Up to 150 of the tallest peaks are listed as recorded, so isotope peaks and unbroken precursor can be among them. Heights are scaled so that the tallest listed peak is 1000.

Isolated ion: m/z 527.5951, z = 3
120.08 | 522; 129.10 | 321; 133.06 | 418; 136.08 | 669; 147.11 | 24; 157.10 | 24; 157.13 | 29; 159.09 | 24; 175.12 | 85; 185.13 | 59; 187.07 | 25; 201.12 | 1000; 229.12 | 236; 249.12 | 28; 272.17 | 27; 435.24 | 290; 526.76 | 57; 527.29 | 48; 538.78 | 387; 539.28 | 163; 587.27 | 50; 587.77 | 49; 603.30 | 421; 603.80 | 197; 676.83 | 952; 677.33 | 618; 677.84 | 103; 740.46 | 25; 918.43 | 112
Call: DLFEAIERGDYPR
Confidence in the match: secure
Competing matches: none
PTMs: none; Formula: C70H105N19O23; Bonds covered: 6 of 12; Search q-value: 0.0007; Residues whose order the peaks leave open: D1-L2, A5-D10
Annotated peaks: a2 (201.12), y11++ (676.83), immonium Y (136.08), y11++ M+1 (677.33), immonium F (120.08), y10++ (603.30), y9++ (538.78), y3 (435.24), b2 (229.12), y10++ M+1 (603.80), y9++ M+1 (539.28), y11++ M+2 (677.84), y1 (175.12), int AI (185.13), int AI-CO (157.13), y2 (272.17)

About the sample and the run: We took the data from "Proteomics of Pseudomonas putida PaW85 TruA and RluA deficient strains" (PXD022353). The sample originates from Pseudomonas putida KT2440. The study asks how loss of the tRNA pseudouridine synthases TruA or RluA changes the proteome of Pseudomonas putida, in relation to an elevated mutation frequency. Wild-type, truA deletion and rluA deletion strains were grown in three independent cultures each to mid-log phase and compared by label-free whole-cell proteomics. Sample details: strain: PaW85 (KT2440 isogenic); material: whole cells; genotype: truA deletion; medium: M9 glucose + casamino acids; time: mid-log phase. Proteins were cut into peptides with trypsin. Analysis was carried out on LTQ Orbitrap XL.